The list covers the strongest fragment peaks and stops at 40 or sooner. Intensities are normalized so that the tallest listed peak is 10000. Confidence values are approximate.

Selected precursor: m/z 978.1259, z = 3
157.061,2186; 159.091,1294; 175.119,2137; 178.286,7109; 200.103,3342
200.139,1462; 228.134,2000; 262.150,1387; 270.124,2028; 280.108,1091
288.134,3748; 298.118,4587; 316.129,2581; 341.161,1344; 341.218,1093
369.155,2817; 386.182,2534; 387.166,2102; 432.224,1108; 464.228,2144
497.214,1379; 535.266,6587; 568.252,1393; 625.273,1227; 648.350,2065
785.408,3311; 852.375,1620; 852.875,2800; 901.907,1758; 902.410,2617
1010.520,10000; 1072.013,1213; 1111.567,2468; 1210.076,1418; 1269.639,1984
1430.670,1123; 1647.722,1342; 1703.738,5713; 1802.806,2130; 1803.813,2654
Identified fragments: 159.09 Imm-W, 175.12 y(1)+, 200.10 internal-AQ, 200.14 internal-LN-CO, 228.13 internal-LN, 262.15 y(2)+, 288.13 a(2)+, 298.12 b(2)-H2O+, 316.13 b(2)+, 341.22 internal-LNI, 369.16 b(3)-H2O+, 386.18 internal-WAQ, 387.17 b(3)+, 432.22 internal-GFLN, 464.23 y(4)+, 497.21 b(4)-H2O+, 535.27 y(5)+, 568.25 b(5)-H2O+, 625.27 b(6)-H2O+, 648.35 y(6)+, 785.41 y(7)+, 852.38 y(16)++, 852.88 y(16)++ isotope, 901.91 y(17)++, 902.41 y(17)++ isotope, 1010.52 y(9)+, 1072.01 y(20)++, 1111.57 y(10)+, 1269.64 y(12)+, 1703.74 y(16)+, 1802.81 y(17)+, 1803.81 y(17)+ isotope
Proposed peptide: EWAQAGFLNIVGGC[Carbamidomethyl]C[Carbamidomethyl]GTTPQHIAAMSR
How sure: near certain
Not ruled out: nothing close
Modifications: carbamidomethylation on C14 and carbamidomethylation on C15
Formula: C125H194N38O38S3
Calculated mass: 2931.3578 Da
Explained intensity: 83%
Order not shown by the fragments: E1-W2, Q4-F7, L8-I10, G12-C15, G16-T17, P19-Q20, A24-M25

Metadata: Taxonomy: Escherichia coli. The study develops and validates false-discovery-rate estimation for protein-protein interactions identified by crosslinking mass spectrometry in E. coli. In this dataset, complexes affinity-purified from E. coli K12 strains with endogenously SPA-tagged RpoB, NusG or YacL were crosslinked with the photoactivatable crosslinker sulfo-SDA. Crosslinked peptides were separated by size exclusion and acquired per fraction in duplicate injections to map the binding site of YacL on RNA polymerase. enzyme=trypsin. The peptides were measured on Orbitrap Fusion Lumos.